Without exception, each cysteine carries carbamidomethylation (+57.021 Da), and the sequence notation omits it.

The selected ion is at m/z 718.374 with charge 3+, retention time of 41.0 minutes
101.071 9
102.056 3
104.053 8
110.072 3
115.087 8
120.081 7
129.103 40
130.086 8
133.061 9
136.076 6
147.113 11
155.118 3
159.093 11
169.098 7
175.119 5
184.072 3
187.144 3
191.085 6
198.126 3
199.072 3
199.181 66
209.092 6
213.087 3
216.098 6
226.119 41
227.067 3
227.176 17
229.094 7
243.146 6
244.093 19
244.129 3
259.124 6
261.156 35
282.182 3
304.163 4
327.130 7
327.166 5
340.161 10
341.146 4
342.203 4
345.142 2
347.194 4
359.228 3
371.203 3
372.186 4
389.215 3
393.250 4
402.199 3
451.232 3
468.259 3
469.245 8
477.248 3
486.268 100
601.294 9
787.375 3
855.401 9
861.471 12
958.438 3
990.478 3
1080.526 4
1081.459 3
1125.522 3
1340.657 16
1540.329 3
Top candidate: IIDQTNKPALTGNWDPQNK (confidence 99%)
Modifications: none
Chemical formula: C94H149N27O31
Monoisotopic mass: 2152.0913 Da
Matched intensity: 75%
Backbone bonds with an ion: 10 of 18
Protein match: phosphoserine phosphatase (HMPREF9195_00677, A0AA87TGY7)
Location: 5-23
Measured neutral mass: 2152.100 Da
Fragment ions:
| m/z | ion |
|---|---|
| 147.11 | y(1) |
| 261.16 | y(2) |
| 389.22 | y(3) |
| 486.27 | y(4) |
| 601.29 | y(5) |
| 787.38 | y(6) |
| 958.44 | y(8) |
| 1340.66 | y(12) |
| 227.18 | b(2) |
| 342.20 | b(3) |
| 129.10 | y(1)-H2O |
| 130.09 | y(1)-NH3 |
| 243.15 | y(2)-H2O |
| 244.13 | y(2)-NH3 |
| 371.20 | y(3)-H2O |
| 372.19 | y(3)-NH3 |
| 468.26 | y(4)-H2O |
| 469.25 | y(4)-NH3 |
| 199.18 | a(2) |
| 169.10 | internal PA |
| 198.13 | internal PQ-CO |
| 213.09 | internal DP |
| 216.10 | internal TN |
| 226.12 | internal PQ |
| 244.09 | internal DQ |
| 282.18 | internal PAL |
| 327.13 | internal DQT-H2O |
| 340.16 | internal PQN |
| 341.15 | internal DPQ |
| 345.14 | internal DQT |
| 101.07 | imm. Q |
| 159.09 | imm. W |

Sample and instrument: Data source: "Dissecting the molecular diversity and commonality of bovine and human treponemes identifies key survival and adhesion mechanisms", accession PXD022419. Experimental condition: material: cell pellet. Protein digestion was performed with trypsin. The instrument in this experiment was Q Exactive.